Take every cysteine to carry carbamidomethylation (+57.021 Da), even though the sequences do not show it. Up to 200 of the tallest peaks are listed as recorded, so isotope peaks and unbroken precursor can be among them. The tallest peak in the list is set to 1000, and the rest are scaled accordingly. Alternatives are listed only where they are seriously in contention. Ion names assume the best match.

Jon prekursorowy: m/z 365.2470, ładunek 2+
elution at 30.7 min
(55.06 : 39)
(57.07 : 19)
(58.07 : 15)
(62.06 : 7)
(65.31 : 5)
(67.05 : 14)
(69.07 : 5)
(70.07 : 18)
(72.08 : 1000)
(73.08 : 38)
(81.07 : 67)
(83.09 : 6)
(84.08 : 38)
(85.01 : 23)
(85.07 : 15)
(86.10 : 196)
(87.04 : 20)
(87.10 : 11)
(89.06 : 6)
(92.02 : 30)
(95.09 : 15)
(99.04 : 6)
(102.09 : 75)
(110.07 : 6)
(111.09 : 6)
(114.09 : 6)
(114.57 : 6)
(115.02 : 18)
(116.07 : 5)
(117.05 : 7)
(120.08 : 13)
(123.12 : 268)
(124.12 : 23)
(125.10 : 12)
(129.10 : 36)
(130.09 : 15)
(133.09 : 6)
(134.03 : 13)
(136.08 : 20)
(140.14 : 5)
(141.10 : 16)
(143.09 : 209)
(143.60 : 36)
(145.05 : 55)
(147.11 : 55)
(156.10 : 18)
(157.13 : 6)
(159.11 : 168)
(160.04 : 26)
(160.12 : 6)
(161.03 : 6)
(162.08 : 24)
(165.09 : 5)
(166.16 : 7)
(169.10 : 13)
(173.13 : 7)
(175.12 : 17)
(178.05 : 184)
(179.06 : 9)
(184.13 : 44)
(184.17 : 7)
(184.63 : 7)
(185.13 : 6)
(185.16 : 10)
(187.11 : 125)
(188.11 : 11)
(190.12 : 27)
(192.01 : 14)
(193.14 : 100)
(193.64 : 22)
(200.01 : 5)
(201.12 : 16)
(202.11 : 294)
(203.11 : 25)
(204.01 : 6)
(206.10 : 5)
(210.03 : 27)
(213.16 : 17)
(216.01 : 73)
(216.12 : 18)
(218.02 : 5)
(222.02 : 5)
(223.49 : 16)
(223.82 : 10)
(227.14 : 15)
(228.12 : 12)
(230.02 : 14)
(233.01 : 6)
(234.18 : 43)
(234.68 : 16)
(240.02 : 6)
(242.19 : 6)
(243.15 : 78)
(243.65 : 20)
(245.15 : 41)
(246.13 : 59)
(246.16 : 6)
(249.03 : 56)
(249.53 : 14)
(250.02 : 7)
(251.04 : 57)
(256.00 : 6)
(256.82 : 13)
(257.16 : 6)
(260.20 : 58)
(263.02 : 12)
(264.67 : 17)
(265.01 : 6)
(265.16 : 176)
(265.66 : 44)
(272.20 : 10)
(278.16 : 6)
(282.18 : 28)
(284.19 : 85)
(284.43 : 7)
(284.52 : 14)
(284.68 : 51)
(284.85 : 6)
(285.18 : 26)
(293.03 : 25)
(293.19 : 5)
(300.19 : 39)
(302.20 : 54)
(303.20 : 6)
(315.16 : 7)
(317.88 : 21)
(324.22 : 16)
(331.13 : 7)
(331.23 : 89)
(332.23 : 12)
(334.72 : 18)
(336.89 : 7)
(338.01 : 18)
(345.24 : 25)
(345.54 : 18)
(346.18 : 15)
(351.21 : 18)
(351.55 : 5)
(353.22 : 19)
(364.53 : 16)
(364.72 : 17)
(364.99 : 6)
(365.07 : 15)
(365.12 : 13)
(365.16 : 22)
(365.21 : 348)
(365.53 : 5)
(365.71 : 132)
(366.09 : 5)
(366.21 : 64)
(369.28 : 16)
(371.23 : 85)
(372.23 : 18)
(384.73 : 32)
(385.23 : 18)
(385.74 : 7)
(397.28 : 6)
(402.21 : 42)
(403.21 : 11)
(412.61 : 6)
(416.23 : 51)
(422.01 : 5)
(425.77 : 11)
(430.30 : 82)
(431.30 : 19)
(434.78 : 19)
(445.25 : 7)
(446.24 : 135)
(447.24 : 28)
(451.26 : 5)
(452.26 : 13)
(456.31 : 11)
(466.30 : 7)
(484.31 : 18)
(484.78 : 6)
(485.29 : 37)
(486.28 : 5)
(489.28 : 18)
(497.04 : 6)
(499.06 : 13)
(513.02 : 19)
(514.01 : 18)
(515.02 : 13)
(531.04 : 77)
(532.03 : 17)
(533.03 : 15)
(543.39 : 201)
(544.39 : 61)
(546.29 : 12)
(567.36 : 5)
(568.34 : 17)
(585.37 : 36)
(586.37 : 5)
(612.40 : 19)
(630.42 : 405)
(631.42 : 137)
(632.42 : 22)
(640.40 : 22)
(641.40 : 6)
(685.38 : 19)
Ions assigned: 147.11 = y1 | 260.20 = y2 | 331.23 = y3 | 430.30 = y4 | 543.39 = y5 | 272.20 = y5^2+ | 630.42 = y6 | 187.11 = b2 | 300.19 = b3 | 129.10 = y1-H2O | 130.09 = y1-NH3 | 242.19 = y2-H2O | 169.10 = b2-H2O | 282.18 = b3-H2O | 159.11 = a2 | 157.13 = int AI-CO | 173.13 = int SL-CO | 185.13 = int AI | 185.16 = int LV-CO | 201.12 = int SL | 213.16 = int LV | 371.23 = int SLVA | 72.08 = imm V | 84.08 = imm K-NH3 | 86.10 = imm L/I | 73.08 = imm V isotope | 87.10 = imm L/I isotope | 160.12 = a2 isotope | 188.11 = b2 isotope | 332.23 = y3 isotope | 372.23 = int SLVA isotope | 544.39 = y5 isotope | 631.42 = y6 isotope | 632.42 = y6 2nd isotope
Interpretation: VSLVAIK
Assignment confidence: high
Competing matches: none in contention
PTMs: none
Formula: C34H64N8O9
Precursor error: -0.2 ppm
Bond coverage: 6 of 6
Protein: Fibronectin (FN1, P02751)
Protein's organism: Homo sapiens
Precursor neutral mass: 728.479 Da

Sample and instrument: The origin of the sample is Homo sapiens. Proteins reduced with DTT, alkylated with iodoacetamide, trypsin digested in solution or in gel; C18 desalting; reverse-phase nanoLC on a Reprosil capillary; Q Exactive Plus or HF, positive mode, top 10 or top 18 HCD; MaxQuant or Andromeda search with lysine oxidation as a variable modification. Peptides were generated by digestion with trypsin. Dissociation method: HCD.